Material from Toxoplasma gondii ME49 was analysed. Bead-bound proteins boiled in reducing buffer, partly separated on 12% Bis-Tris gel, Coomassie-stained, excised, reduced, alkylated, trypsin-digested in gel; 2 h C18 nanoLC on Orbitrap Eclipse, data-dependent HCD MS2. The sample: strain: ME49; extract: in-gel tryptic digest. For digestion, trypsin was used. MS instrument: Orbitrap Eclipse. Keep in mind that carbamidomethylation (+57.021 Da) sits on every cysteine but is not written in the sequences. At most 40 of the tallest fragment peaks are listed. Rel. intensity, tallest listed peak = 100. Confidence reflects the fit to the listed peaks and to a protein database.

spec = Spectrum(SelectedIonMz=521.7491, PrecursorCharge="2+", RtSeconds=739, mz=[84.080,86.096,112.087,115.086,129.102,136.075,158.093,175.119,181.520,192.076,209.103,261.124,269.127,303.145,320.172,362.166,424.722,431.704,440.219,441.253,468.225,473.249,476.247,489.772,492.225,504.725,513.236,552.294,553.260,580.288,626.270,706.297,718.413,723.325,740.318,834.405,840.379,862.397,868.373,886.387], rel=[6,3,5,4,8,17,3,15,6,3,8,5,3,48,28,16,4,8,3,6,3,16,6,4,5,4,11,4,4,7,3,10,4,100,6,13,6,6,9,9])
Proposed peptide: YRPYCQR, 99%
Modifications: only the fixed ones | Mass error: +2.1 ppm | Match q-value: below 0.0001 | Protein match: Transmembrane protein (TGME49_233220, S8F2E2) | Location: 485-491 | Precursor neutral mass: 1041.484 Da | Stretches of unproven order: none
Marked peaks: 175.119 y1; 626.270 y4; 723.325 y5; 362.166 y5++; 440.219 y6++; 320.172 b2; 580.288 b4; 740.318 b5; 868.373 b6; 158.093 y1-NH3; 706.297 y5-NH3; 862.397 y6-NH3; 431.704 y6-NH3++; 303.145 b2-NH3; 552.294 a4; 840.379 a6; 513.236 p-NH3++; 261.124 internal PY; 112.087 imm. R-NH3; 136.075 imm. Y